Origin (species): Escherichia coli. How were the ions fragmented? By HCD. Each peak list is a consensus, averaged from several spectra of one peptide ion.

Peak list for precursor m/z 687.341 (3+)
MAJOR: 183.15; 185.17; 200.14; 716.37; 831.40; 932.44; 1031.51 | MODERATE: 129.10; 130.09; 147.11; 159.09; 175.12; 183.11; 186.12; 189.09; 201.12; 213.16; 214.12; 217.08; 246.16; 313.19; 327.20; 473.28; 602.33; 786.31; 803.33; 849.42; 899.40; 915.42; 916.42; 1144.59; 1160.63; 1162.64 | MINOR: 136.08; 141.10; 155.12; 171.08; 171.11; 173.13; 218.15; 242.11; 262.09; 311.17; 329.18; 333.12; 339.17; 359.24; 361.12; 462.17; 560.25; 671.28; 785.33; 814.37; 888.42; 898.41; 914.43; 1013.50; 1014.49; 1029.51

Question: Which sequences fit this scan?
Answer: NITC(+57.02)AEGGLIVTDNENLAR (secure, 99%)

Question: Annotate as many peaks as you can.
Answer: 932.44: y_8; 1031.51: y_9; 200.14: a_2; 716.37: y_6; 831.40: y_7; 185.17: int. IV-CO; 175.12: y_1; 916.42: b_9; 213.16: int. IV; 473.28: y_4; 803.33: b_8; 189.09: int. TD-CO; 1144.59: y_10; 246.16: y_2; 899.40: b_9-NH3; 183.11: int. VT-H2O; 786.31: b_8-NH3; 602.33: y_5; 201.12: int. VT; 217.08: int. TD; 915.42: y_8-NH3; 173.13: int. VT-CO; 898.41: b_9-H2O; 1014.49: y_9-NH3; 888.42: a_9; 262.09: int. TC(+57.02); 1029.51: b_10; 1013.50: y_9-H2O; 329.18: b_3; 671.28: b_6-H2O; 311.17: b_3-H2O; 814.37: y_7-NH3; 560.25: b_5; 171.11: int. GL; 914.43: y_8-H2O; 785.33: b_8-H2O; 359.24: y_3; 361.12: int. C(+57.02)AE; 333.12: int. TC(+57.02)A; 462.17: int. TC(+57.02)AE

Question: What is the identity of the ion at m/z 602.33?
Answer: The ion y_5 gives the peak at m/z 602.33; it corresponds to the last 5 residues (ENLAR), charge 1+.

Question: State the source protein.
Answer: UDP-4-amino-4-deoxy-L-arabinose--oxoglutarate aminotransferase (arnB, P77690), residues 189 to 207.